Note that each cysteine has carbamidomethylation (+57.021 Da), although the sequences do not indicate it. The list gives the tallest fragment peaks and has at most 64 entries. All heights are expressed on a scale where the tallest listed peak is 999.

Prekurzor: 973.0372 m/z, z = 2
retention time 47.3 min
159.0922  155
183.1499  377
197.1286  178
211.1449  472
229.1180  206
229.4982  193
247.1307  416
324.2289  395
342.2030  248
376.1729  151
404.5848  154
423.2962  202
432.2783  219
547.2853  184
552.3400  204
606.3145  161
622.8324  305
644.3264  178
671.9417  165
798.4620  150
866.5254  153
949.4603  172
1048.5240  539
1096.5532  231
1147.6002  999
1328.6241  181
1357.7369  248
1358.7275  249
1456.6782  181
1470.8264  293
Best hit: SKGEELFTGVVPILVELD
Assignment confidence: confident, 99%
Could also be: n/a
Modified residues: none | Theoretical neutral mass: 1944.0456 Da | Error: +7.3 ppm | Termini: one end was not made by the enzyme
Peak annotations: {"247.1307": "y2", "376.1729": "y3", "798.4620": "y7", "644.3264": "b6", "949.4603": "b9", "1048.5240": "b10", "1147.6002": "b11", "622.8324": "b12²⁺", "1357.7369": "b13", "1470.8264": "b14", "229.1180": "y2-H2O", "183.1499": "internal PI-CO", "197.1286": "internal VP", "211.1449": "internal PI", "324.2289": "internal PIL", "342.2030": "internal LVE", "423.2962": "internal VPIL", "552.3400": "internal PILVE"}

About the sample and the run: Biotin labelling (50 µM); streptavidin bead enrichment; SP3 tryptic digestion; nanoLC on HSS-T3 C18 with a 40-min gradient; Orbitrap Exploris 480 positive-mode DDA Top10; label-free quantification in MaxQuant; three technical replicates. Recorded for this sample: organism: Plasmodium falciparum; strain: NF54; extract: streptavidin pull-down of biotinylated proteins; method: nanoLC-MS/MS Orbitrap Exploris 480 DDA positive mode. Protease for the digest: trypsin. Precursors were fragmented using HCD.